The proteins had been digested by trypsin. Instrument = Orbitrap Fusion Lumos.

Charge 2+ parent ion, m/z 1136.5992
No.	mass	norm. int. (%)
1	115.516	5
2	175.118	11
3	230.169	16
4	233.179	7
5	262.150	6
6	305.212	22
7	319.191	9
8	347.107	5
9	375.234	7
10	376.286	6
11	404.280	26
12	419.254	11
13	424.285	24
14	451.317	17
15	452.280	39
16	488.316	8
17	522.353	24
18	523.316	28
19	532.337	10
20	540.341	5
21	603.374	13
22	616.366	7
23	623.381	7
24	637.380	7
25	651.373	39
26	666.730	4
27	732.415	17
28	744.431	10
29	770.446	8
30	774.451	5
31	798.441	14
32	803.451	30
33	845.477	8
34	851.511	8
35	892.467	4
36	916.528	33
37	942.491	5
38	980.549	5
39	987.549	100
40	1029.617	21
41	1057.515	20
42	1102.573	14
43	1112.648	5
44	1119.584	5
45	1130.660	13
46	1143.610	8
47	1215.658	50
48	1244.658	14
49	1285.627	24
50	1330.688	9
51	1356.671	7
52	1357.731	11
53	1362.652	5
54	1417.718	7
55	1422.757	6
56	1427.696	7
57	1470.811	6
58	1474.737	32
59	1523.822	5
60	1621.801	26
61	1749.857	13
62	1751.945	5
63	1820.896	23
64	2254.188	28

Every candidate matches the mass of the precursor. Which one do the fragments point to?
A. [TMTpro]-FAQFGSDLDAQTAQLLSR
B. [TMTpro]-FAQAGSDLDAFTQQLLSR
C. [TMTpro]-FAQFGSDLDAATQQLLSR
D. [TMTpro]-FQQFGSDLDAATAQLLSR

Candidate C: [TMTpro]-FAQFGSDLDAATQQLLSR. Series b and y, matched ions: 23 for A, 14 for B, 25 for C and 8 for D.

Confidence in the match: high, 99%
Peaks accounted for:
ion	m/z
y1	175.118
y2	262.150
cleaved tag	305.212
y3	375.234
a1	424.285
b1	452.280
y4	488.316
b2	523.316
y5	616.366
a3	623.381
b3	651.373
y6	744.431
a4	770.446
b4	798.441
y7	845.477
b6	942.491
y9	987.549
b7	1057.515
y10	1102.573
y11	1215.658
b9	1285.627
y12	1330.688
b10	1356.671
y13	1417.718
b11	1427.696
y14	1474.737
y15	1621.801
y16	1749.857
y17	1820.896